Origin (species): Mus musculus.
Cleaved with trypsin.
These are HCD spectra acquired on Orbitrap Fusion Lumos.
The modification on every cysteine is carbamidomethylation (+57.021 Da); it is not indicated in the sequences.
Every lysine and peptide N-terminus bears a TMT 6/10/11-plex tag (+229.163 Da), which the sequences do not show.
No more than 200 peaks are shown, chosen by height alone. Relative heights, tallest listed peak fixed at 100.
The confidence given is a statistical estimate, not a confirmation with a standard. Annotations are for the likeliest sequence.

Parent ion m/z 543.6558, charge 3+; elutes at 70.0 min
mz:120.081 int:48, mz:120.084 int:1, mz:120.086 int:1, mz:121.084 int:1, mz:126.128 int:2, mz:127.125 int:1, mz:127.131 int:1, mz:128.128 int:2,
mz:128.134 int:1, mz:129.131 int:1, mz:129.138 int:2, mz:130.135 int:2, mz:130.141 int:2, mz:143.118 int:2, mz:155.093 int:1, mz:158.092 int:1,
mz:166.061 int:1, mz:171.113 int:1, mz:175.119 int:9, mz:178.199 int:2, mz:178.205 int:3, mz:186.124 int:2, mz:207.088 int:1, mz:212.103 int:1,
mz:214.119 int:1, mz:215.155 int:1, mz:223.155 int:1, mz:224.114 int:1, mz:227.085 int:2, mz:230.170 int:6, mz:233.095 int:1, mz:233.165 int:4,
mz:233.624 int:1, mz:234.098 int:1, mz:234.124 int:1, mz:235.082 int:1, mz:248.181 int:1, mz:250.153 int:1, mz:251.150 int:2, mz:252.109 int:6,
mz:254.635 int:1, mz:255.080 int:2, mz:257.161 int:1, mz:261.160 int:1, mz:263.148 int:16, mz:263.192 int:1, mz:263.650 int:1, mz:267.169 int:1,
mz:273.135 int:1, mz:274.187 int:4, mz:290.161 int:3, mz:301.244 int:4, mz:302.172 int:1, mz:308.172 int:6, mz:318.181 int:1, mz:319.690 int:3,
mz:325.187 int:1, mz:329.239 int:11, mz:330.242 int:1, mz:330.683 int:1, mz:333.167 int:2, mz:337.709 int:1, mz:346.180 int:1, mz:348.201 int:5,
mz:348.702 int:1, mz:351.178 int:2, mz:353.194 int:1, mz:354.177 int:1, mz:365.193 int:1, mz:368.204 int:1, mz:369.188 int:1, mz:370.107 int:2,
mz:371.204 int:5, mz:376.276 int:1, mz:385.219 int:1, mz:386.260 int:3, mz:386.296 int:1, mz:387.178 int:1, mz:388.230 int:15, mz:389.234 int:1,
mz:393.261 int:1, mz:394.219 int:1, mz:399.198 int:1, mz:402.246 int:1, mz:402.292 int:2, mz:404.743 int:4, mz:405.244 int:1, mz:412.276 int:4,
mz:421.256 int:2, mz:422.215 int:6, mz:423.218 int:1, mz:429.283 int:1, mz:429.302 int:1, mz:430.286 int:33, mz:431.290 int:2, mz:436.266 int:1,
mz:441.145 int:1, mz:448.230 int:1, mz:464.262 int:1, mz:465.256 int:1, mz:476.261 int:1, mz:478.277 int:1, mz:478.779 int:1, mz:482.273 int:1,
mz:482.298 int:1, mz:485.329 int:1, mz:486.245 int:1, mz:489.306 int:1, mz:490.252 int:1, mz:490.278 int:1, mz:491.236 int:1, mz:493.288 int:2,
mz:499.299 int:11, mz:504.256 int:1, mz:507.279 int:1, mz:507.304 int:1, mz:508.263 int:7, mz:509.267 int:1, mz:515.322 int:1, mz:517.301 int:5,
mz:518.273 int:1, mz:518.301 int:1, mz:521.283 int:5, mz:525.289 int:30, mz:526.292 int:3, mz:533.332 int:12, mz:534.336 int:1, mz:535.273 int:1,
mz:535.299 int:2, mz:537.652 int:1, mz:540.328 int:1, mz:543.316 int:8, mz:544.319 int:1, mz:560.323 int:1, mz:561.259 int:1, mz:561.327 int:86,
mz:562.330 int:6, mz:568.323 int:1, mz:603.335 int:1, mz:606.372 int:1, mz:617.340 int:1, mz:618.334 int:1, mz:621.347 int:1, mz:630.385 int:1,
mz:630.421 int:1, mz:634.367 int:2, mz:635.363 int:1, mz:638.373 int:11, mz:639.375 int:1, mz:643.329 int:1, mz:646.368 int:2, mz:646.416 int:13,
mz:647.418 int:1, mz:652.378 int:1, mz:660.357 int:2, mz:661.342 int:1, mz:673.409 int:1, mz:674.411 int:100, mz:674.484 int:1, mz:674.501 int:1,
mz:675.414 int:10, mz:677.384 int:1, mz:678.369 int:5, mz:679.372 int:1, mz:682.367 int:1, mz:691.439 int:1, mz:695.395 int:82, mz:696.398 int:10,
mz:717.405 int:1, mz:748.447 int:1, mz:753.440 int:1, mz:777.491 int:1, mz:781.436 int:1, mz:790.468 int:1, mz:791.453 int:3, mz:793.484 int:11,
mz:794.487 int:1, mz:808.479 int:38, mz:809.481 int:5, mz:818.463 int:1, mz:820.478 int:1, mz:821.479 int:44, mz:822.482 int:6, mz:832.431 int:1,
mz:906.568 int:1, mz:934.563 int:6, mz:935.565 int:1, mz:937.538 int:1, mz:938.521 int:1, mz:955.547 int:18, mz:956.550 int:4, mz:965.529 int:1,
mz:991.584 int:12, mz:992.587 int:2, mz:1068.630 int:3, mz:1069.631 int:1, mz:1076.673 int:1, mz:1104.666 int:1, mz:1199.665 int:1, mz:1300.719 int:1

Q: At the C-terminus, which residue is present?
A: It is arginine (R).

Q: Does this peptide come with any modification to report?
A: None.

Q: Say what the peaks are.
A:
m/z 175.119: y1+ +R
m/z 274.187: y2+ +V
m/z 388.230: y3+ +N
m/z 525.289: y4+ +H
m/z 263.148: y4++
m/z 638.373: y5+ +L
m/z 319.690: y5++
m/z 695.395: y6+ +G
m/z 348.201: y6++
m/z 808.479: y7+ +L
m/z 404.743: y7++
m/z 955.547: y8+ +F
m/z 478.277: y8++
m/z 1068.630: y9+ +L
m/z 1199.665: y10+ +M
m/z 1300.719: y11+ +T
m/z 329.239: b1+ +V
m/z 430.286: b2+ +T
m/z 561.327: b3+ +M
m/z 674.411: b4+ +L
m/z 821.479: b5+ +F
m/z 934.563: b6+ +L
m/z 991.584: b7+ +G
m/z 1104.666: b8+ +L
m/z 158.092: y1-NH3+
m/z 257.161: y2-NH3+
m/z 371.204: y3-NH3+
m/z 507.279: y4-H2O+
m/z 508.263: y4-NH3+
m/z 254.635: y4-NH3++
m/z 621.347: y5-NH3+
m/z 678.369: y6-NH3+
m/z 791.453: y7-NH3+
m/z 938.521: y8-NH3+
m/z 412.276: b2-H2O+
m/z 301.244: a1+
m/z 402.292: a2+
m/z 533.332: a3+
m/z 646.416: a4+
m/z 793.484: a5+
m/z 906.568: a6+
m/z 1076.673: a8+
m/z 537.652: p-H2O+++
m/z 143.118: internal LG-CO
m/z 171.113: internal LG
m/z 186.124: internal NV-CO
m/z 214.119: internal NV
m/z 223.155: internal LH-CO
m/z 224.114: internal HN-CO
m/z 233.095: internal TM
m/z 233.165: internal LF-CO
m/z 251.150: internal LH
m/z 252.109: internal HN
m/z 261.160: internal LF
m/z 308.172: internal GLH
m/z 318.181: internal FLG
m/z 346.180: internal TML
m/z 351.178: internal HNV
m/z 365.193: internal LHN
m/z 421.256: internal LGLH
m/z 422.215: internal GLHN
m/z 464.262: internal LHNV
m/z 120.081: immonium F
m/z 230.170: intact tag
m/z 126.128: reporter
m/z 127.125: reporter
m/z 127.131: reporter
m/z 128.128: reporter
m/z 128.134: reporter
m/z 129.131: reporter
m/z 129.138: reporter
m/z 130.135: reporter
m/z 130.141: reporter
m/z 121.084: immonium F isotope
m/z 263.650: y4++ isotope
m/z 330.242: b1+ isotope
m/z 348.702: y6++ isotope
m/z 389.234: y3+ isotope
m/z 405.244: y7++ isotope
m/z 423.218: internal GLHN isotope
m/z 431.290: b2+ isotope
m/z 478.779: y8++ isotope
m/z 509.267: y4-NH3+ isotope
m/z 526.292: y4+ isotope
m/z 534.336: a3+ isotope
m/z 562.330: b3+ isotope
m/z 639.375: y5+ isotope
m/z 647.418: a4+ isotope
m/z 675.414: b4+ isotope
m/z 679.372: y6-NH3+ isotope
m/z 696.398: y6+ isotope
m/z 794.487: a5+ isotope
m/z 809.481: y7+ isotope
m/z 822.482: b5+ isotope
m/z 935.565: b6+ isotope
m/z 956.550: y8+ isotope
m/z 992.587: b7+ isotope
m/z 1069.631: y9+ isotope

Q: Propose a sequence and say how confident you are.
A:
- VTMLFLGLHNVR [secure, 99%]

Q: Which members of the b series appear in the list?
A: b1, b2, b3, b4, b5, b6, b7 and b8.